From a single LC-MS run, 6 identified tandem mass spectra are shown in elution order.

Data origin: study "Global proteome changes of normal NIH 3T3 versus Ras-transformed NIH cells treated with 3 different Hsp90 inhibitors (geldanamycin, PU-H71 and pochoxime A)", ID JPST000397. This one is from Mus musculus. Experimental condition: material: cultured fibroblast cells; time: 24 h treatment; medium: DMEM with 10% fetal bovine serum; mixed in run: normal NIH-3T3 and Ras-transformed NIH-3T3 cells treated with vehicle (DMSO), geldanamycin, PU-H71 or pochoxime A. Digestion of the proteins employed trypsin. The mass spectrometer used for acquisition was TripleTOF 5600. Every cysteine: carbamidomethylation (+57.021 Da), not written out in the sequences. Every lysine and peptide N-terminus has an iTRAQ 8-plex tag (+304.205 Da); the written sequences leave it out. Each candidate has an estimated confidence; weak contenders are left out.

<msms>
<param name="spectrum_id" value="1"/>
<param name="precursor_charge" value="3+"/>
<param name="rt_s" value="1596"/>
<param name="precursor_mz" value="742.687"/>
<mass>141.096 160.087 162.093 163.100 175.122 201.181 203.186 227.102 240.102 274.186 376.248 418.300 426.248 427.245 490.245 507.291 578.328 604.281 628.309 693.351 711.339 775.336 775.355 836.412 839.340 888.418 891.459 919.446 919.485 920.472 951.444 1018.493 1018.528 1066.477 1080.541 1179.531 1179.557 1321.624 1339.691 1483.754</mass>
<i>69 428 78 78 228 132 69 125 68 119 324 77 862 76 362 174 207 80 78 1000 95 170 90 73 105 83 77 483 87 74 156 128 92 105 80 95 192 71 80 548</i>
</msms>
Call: AMADPEVQQIM(ox)SDPAM(ox)R
Probability correct: 0.99
Monoisotopic mass: 2225.0433 Da
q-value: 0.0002
Explained peaks: 175.122 (y(1)), 376.248 (b(1)), 426.248 (y(4)-64), 490.245 (y(4)), 507.291 (b(2)), 578.328 (b(3)), 628.309 (y(6)-64), 693.351 (b(4)), 775.336 (y(7)-64), 839.340 (y(7)), 891.459 (a(6)), 919.446 (b(6)), 1018.528 (b(7))

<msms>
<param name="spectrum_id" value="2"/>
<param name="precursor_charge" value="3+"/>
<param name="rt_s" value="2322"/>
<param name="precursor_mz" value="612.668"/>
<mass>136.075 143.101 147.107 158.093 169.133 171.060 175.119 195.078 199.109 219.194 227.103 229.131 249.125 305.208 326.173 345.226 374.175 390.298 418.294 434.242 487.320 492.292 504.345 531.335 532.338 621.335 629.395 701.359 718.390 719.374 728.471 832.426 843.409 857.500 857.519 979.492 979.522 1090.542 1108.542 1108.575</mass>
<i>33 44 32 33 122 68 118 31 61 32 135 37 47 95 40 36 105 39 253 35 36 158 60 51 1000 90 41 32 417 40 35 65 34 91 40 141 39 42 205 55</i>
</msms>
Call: INPVEFNPEFVAR
Probability correct: 0.99
Monoisotopic mass: 1834.9884 Da
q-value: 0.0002
Explained peaks: 158.093 (y(1)-17), 175.119 (y(1)), 199.109 (PE-28 internal), 227.103 (PE internal), 229.131 (y(2)-17), 326.173 (PVE internal), 345.226 (y(3)), 390.298 (a(1)), 418.294 (b(1)), 492.292 (y(4)), 504.345 (a(2)), 532.338 (b(2)), 621.335 (y(5)), 629.395 (b(3)), 701.359 (y(6)-17), 718.390 (y(6)), 728.471 (b(4)), 832.426 (y(7)), 857.500 (b(5)), 979.492 (y(8)), 1090.542 (y(9)-18), 1108.542 (y(9))

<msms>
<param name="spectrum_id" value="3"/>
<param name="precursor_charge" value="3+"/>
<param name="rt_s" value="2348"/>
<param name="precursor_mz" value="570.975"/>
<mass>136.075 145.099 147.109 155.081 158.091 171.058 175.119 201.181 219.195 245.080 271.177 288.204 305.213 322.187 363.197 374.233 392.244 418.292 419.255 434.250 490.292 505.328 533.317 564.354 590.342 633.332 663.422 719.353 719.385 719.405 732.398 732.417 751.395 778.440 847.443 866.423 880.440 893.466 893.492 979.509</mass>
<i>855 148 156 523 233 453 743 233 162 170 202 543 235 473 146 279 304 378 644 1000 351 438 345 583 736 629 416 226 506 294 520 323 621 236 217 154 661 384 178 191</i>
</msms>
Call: LGDEVDDVYLIR
Probability correct: 0.99
Monoisotopic mass: 1709.9143 Da
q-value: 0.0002
Explained peaks: 136.075 (imm Y), 158.091 (y(1)-17), 175.119 (y(1)), 271.177 (y(2)-17), 288.204 (y(2)), 305.213 (intact tag), 418.292 (b(1)), 564.354 (y(4)), 590.342 (b(3)), 663.422 (y(5)), 719.385 (b(4)), 778.440 (y(6)), 893.466 (y(7))

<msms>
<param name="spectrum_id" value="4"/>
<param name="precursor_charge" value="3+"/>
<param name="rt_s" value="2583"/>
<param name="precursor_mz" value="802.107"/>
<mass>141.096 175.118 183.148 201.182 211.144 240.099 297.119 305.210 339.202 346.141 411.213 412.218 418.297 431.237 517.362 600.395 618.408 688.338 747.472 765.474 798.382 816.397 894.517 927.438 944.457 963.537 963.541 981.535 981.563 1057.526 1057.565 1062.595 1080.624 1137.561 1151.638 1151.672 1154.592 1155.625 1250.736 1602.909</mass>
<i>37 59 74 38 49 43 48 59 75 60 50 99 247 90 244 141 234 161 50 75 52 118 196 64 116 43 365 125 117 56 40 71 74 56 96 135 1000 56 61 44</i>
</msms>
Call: LVTFESVAVPLQQGAEQQR
Probability correct: 0.99
Monoisotopic mass: 2403.3065 Da
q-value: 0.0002
Explained peaks: 175.118 (y(1)), 183.148 (PL-28 internal), 211.144 (PL internal), 339.202 (PLQ internal), 418.297 (b(1)), 431.237 (y(3)), 517.362 (b(2)), 600.395 (b(3)-18), 618.408 (b(3)), 688.338 (y(6)), 747.472 (b(4)-18), 765.474 (b(4)), 798.382 (y(7)-18), 816.397 (y(7)), 894.517 (b(5)), 927.438 (y(8)-17), 944.457 (y(8)), 963.541 (b(6)-18), 981.563 (b(6)), 1057.526 (y(9)), 1062.595 (b(7)-18), 1080.624 (b(7)), 1137.561 (y(10)-17), 1151.672 (b(8)), 1154.592 (y(10)), 1250.736 (b(9))

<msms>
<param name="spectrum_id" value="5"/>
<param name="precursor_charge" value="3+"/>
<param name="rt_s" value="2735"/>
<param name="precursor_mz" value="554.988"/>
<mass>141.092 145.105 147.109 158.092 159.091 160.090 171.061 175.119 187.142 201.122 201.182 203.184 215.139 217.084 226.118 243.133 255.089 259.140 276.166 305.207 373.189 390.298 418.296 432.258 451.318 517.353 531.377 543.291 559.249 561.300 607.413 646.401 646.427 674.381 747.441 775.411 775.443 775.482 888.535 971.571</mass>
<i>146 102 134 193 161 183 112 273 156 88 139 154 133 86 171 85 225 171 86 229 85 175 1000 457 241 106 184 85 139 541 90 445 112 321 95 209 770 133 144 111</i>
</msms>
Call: LLDELTLEGVTR
Probability correct: 0.99
Monoisotopic mass: 1661.9507 Da
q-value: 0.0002
Explained peaks: 158.092 (y(1)-17), 175.119 (y(1)), 187.142 (LT-28 internal), 201.122 (VT internal), 215.139 (LT internal), 243.133 (EL internal), 259.140 (y(2)-17), 276.166 (y(2)), 390.298 (a(1)), 418.296 (b(1)), 432.258 (y(4)), 531.377 (b(2)), 543.291 (y(5)-18), 561.300 (y(5)), 646.401 (b(3)), 674.381 (y(6)), 775.443 (b(4)), 888.535 (b(5)), 971.571 (b(6)-18)

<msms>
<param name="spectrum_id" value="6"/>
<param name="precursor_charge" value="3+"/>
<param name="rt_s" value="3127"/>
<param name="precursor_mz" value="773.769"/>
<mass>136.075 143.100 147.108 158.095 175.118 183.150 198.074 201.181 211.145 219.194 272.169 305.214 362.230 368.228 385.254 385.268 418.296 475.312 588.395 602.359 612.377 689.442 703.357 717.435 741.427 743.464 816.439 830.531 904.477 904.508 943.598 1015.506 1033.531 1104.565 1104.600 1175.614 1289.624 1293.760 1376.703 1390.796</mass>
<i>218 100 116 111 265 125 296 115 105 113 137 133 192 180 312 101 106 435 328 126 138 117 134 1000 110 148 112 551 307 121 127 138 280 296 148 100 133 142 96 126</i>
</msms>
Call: GLIEIISNAAEYENIPIR
Probability correct: 0.90
Monoisotopic mass: 2318.2789 Da
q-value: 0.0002
Explained peaks: 136.075 (imm Y), 158.095 (y(1)-17), 175.118 (y(1)), 362.230 (b(1)), 368.228 (y(3)-17), 385.254 (y(3)), 475.312 (b(2)), 588.395 (b(3)), 612.377 (y(5)), 689.442 (a(4)), 717.435 (b(4)), 741.427 (y(6)), 830.531 (b(5)), 904.477 (y(7)), 943.598 (b(6)), 1015.506 (y(8)-18), 1033.531 (y(8)), 1104.565 (y(9)), 1175.614 (y(10)), 1289.624 (y(11)), 1376.703 (y(12))